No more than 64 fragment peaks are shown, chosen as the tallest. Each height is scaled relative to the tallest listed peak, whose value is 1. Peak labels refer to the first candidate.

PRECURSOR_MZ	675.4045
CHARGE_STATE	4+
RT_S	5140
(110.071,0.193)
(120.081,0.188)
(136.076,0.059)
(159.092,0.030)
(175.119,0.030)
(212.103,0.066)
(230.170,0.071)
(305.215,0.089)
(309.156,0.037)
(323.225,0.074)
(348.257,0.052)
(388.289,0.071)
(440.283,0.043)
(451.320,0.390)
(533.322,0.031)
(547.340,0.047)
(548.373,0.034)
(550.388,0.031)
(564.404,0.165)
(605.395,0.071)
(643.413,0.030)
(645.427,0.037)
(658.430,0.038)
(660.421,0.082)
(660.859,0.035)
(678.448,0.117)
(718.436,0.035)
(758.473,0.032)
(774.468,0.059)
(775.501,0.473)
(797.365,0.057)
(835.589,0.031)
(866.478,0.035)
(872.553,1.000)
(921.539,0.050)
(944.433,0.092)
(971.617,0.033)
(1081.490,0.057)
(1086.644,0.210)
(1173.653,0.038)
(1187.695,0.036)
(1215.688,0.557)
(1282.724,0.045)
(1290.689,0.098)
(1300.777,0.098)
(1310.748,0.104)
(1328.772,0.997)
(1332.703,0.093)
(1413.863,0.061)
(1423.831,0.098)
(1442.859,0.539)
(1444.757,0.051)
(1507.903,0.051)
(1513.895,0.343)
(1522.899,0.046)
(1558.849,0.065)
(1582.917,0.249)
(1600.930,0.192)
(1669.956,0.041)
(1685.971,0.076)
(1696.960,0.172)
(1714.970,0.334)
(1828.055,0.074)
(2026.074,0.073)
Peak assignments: 120.081 = imm. F, 212.103 = int PN, 305.215 = whole tag, 309.156 = int PPN, 451.320 = y1, 564.404 = y2, 678.448 = y3, 758.473 = y4-17, 775.501 = y4, 872.553 = y5, 971.617 = b3, 1086.644 = b4, 1187.695 = a5, 1215.688 = b5, 1300.777 = a6, 1328.772 = b6
Match: [TMTpro]-SK[TMTpro]FDELIASNLPPNLK[TMTpro]
ID confidence: very strong, 99%
Next best: none
Molecular formula: C105[13C]21H207N23[15N]6O34 | Theoretical neutral mass: 2697.5887 Da | Bonds covered: 9 of 15 | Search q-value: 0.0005

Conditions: The sample comes from Rattus norvegicus. The sample: material: hippocampus; time: young adult (8 weeks old at start); tmt mix: ethanol gavage and water gavage rats; fraction: 15. The proteins had been digested by trypsin. Data were collected on Q Exactive HF.